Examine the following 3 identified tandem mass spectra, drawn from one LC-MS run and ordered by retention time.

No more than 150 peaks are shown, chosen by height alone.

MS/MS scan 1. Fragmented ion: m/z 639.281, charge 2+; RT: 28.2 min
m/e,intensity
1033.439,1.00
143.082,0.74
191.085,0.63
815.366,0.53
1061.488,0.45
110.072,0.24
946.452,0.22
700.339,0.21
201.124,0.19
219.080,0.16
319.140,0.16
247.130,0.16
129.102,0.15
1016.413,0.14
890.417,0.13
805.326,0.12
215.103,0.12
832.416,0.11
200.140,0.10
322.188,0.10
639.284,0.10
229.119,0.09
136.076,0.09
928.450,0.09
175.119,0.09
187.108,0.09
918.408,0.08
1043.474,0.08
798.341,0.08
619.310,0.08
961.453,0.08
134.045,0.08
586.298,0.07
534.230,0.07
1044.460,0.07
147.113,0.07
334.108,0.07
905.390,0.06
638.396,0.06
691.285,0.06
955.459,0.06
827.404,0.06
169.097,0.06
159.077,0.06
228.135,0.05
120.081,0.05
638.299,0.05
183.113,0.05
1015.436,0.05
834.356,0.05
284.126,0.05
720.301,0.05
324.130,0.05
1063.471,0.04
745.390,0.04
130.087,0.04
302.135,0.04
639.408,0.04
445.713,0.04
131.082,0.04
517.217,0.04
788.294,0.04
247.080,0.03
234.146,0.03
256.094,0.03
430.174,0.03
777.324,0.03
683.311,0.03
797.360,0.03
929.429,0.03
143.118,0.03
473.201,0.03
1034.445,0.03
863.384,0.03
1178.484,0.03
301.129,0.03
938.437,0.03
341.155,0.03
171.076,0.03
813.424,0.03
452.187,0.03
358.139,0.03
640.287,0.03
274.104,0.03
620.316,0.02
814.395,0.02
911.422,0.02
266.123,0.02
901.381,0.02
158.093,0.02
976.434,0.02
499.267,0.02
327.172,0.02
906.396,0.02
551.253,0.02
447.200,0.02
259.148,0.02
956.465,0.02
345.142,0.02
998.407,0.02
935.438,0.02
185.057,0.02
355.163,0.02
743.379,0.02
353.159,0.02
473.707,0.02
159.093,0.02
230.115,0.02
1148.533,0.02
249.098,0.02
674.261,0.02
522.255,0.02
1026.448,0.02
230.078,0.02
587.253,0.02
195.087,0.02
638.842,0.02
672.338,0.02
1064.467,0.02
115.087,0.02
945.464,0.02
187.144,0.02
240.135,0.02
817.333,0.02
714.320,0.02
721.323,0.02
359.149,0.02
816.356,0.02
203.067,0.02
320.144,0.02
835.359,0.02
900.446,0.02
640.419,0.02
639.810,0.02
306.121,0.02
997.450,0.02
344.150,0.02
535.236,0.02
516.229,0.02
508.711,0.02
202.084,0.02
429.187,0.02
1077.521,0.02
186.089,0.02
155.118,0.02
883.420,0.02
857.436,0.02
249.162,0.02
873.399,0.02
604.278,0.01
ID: VDSAANWSQHY - 0.90
Bond coverage: 9 of 10
Measured neutral mass: 1276.547 Da
Fragment annotation: imm H at 110.072, imm Y at 136.076, imm W at 159.093, a2 at 187.108, b2 at 215.103, b3-H2O at 284.126, y2-H2O at 301.129, b3 at 302.135, y2 at 319.140, y2 M+1 at 320.144, b4-H2O at 355.163, y3-H2O at 429.187, y3-NH3 at 430.174, y3 at 447.200, y4 at 534.230, y4 M+1 at 535.236, precursor 2+ at 639.284, y5 at 720.301, y6-NH3 at 817.333, y6 at 834.356, y6 M+1 at 835.359, y7 at 905.390, y7 M+1 at 906.396, y8 at 976.434, y9 at 1063.471, y9 M+1 at 1064.467, y10 at 1178.484
Likely interfering peptide: DAHQLNYDFR [z=2] - y1 at 175.119, y2 at 322.188, b3 at 324.130, b4 at 452.187, y5 at 714.320, y6 at 827.404, y7 at 955.459

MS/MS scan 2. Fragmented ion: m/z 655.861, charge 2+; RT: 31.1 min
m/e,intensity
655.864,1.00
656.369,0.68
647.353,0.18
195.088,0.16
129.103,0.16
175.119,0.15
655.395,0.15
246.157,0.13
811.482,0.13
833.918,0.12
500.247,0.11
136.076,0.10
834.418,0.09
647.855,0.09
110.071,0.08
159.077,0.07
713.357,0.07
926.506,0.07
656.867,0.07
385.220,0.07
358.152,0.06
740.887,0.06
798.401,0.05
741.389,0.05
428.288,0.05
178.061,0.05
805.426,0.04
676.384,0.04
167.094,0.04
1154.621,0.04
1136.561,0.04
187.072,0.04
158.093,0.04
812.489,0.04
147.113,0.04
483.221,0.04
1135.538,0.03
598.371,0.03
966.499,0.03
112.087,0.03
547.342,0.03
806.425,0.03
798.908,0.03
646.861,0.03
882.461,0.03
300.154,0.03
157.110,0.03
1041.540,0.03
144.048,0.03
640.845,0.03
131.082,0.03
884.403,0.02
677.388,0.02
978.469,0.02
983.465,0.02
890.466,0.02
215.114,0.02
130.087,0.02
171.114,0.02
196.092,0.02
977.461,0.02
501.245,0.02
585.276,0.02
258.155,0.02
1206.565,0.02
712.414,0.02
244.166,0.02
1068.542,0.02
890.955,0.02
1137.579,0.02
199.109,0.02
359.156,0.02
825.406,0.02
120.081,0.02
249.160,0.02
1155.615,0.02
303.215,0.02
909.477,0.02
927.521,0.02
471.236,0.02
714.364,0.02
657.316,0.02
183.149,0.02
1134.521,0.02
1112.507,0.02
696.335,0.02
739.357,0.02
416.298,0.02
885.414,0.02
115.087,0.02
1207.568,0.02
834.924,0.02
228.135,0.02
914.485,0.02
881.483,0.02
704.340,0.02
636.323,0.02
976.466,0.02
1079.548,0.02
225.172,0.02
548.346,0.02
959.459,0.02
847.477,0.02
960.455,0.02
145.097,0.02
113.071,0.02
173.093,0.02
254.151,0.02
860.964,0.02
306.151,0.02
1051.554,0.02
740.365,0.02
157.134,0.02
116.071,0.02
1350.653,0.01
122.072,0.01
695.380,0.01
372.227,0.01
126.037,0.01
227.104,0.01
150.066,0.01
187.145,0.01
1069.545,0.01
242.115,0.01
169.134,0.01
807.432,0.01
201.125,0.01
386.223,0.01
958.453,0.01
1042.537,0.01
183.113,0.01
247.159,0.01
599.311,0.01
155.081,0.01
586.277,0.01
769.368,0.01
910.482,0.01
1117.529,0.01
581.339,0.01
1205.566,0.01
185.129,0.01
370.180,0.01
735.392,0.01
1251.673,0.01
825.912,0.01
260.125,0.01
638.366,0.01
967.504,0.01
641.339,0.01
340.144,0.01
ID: RLDDVNPVGLGR - 0.99
Bond coverage: 9 of 11
Measured neutral mass: 1309.707 Da
Fragment annotation: imm R-NH3 at 112.087, y1-H2O at 157.110, y1-NH3 at 158.093, y1 at 175.119, y2-NH3 at 215.114, internal-GLG at 228.135, internal-PVG at 254.151, b3 at 385.220, b3 M+1 at 386.223, b4-NH3 at 483.221, b4 at 500.247, y6-NH3 at 581.339, y6 at 598.371, b5 at 599.311, precursor-H2O 2+ at 646.861, precursor-NH3 2+ at 647.353, precursor-NH3 2+ M+1 at 647.855, precursor 2+ at 655.864, precursor 2+ M+1 at 656.369, precursor 2+ M+2 at 656.867, y7-NH3 at 695.380, b6-NH3 at 696.335, y7 at 712.414, b6 at 713.357, b6 M+1 at 714.364, y8 at 811.482, y8 M+1 at 812.489, a8 at 881.483, b8 at 909.477, b8 M+1 at 910.482, y9 at 926.506, b9 at 966.499, b9 M+1 at 967.504, y10 at 1041.540, y10 M+1 at 1042.537, y11-NH3 at 1137.579, y11 at 1154.621, y11 M+1 at 1155.615

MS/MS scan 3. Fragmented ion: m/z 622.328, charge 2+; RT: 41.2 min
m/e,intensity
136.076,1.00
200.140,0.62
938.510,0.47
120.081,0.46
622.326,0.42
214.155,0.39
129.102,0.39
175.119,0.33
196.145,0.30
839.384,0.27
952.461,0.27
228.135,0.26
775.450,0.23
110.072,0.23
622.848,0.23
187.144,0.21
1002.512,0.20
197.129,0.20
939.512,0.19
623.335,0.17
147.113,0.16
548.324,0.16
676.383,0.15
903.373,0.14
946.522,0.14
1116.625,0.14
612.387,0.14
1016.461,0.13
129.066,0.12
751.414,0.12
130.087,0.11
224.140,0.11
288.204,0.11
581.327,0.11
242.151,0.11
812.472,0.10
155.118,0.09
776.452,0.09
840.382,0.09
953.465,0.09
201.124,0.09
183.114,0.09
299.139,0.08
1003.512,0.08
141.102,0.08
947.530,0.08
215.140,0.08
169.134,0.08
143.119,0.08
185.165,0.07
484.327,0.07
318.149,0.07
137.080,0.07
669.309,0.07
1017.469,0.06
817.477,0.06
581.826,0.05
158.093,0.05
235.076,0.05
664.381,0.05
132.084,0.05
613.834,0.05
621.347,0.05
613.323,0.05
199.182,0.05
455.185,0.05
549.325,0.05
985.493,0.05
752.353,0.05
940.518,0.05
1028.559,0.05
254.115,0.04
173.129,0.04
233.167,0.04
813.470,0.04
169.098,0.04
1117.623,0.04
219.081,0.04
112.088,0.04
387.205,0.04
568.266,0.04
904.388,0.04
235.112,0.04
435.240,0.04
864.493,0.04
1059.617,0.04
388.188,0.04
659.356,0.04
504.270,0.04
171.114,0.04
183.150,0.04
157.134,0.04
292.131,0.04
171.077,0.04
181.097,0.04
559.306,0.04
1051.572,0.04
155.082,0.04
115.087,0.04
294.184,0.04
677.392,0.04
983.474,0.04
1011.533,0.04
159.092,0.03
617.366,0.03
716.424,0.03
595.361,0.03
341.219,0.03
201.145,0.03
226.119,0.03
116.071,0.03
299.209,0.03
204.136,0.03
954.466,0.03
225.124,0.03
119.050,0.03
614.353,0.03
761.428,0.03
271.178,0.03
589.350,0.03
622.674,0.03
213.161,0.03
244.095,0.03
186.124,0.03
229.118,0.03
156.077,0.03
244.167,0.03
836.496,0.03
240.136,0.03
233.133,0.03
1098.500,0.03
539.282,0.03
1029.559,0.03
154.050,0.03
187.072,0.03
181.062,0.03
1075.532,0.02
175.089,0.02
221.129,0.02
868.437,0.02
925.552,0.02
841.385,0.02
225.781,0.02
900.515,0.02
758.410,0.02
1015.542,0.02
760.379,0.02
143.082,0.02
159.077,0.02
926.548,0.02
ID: QIYYQLM[+15.9949]IR - 0.99
Bond coverage: 6 of 8
Measured neutral mass: 1242.641 Da
Fragment annotation: imm R-NH3 at 112.088, imm Y at 136.076, imm Y M+1 at 137.080, y1-NH3 at 158.093, y1 at 175.119, a2 at 214.155, b2-H2O at 224.140, b2-NH3 at 225.124, b2 at 242.151, y2-NH3 at 271.178, y2 at 288.204, b3-H2O at 387.205, b3-NH3 at 388.188, y3 at 435.240, y4-CH4SO at 484.327, y4 at 548.324, y4 M+1 at 549.325, y5-CH4SO at 612.387, precursor-H2O 2+ at 613.323, y5-NH3 at 659.356, y5 at 676.383, y5 M+1 at 677.392, y6-CH4SO at 775.450, y6-CH4SO M+1 at 776.452, y7-CH4SO at 938.510, y7-CH4SO M+1 at 939.512, y7-CH4SO M+2 at 940.518, y7-NH3 at 985.493, y7 at 1002.512, y7 M+1 at 1003.512

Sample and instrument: Peptides were generated by digestion with trypsin. Peptides were fragmented with HCD.